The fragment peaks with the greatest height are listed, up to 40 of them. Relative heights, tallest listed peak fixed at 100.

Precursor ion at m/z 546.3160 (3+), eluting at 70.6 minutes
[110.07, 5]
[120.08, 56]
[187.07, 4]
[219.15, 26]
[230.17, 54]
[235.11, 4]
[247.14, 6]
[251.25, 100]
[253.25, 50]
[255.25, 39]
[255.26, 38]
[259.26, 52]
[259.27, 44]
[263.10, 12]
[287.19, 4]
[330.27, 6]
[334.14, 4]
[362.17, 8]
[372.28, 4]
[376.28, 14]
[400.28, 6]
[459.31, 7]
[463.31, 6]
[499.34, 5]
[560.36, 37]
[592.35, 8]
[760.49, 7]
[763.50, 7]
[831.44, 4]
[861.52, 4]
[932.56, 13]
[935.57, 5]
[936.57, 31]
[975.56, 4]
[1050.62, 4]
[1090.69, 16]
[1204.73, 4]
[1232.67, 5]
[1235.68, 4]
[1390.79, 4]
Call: VFDAATDK[TMT6plex]PSK[TMT6plex], probability 95%
PTMs: a TMT 6/10/11-plex tag on K8 and a TMT 6/10/11-plex tag on K11; Elemental formula: C68[13C]8H123N15[15N]2O22; Explained intensity: 32%; Taxon: Mytilus galloprovincialis; Measured neutral mass: 1635.926 Da
Annotated peaks: 120.08 is imm. F; 219.15 is a2; 230.17 is cleaved tag; 247.14 is b2; 334.14 is int. FDA; 362.17 is b3; 376.28 is y1; 459.31 is y4++; 463.31 is y2; 560.36 is y3; 1204.73 is y7; 1390.79 is y9

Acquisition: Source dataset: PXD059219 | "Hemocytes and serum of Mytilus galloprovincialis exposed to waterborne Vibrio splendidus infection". Source organism: Mytilus galloprovincialis. Experimental condition: run type: fraction series; material: hemocytes; tmt mix: 5 control and 5 Vibrio splendidus infected pools; fraction: high pH fraction 5. The sample was digested using trypsin. The data come from LTQ Orbitrap Elite.